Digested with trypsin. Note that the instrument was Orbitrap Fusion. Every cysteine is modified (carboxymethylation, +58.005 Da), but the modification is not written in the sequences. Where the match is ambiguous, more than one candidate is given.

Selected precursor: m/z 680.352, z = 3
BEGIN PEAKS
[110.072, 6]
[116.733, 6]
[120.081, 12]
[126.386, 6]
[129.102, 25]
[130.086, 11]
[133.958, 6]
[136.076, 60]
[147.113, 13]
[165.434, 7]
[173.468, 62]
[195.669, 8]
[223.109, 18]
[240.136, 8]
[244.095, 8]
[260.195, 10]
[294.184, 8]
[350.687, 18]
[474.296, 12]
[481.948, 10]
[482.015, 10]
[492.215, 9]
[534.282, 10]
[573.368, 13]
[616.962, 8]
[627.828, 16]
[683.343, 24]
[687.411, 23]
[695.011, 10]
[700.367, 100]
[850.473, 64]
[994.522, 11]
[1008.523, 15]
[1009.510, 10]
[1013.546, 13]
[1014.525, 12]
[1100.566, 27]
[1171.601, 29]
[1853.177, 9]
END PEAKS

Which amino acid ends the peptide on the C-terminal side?
Residue: lysine (K).

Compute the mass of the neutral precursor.
By the relation M = (m/z − 1.00728) × 3, M is 2038.034 Da.

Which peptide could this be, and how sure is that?
KLSEQNPAASYYNVDVLK
ID confidence: 99%

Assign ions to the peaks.
129.10 y1-H2O
130.09 y1-NH3
136.08 imm. Y
147.11 y1
240.14 internal-PAA
260.20 y2
350.69 b6²⁺
474.30 y4
492.22 internal-YNVD
573.37 y5
683.34 b6-NH3
687.41 y6
700.37 b6
850.47 y7
1008.52 b10-H2O
1009.51 b10-NH3
1013.55 y8
1100.57 y9
1171.60 y10

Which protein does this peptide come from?
F-BAR domain only protein 2 (FCHO2, Q0JRZ9), residues 641 to 658.

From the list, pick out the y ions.
y1, y2, y4, y5, y6, y7, y8, y9 and y10.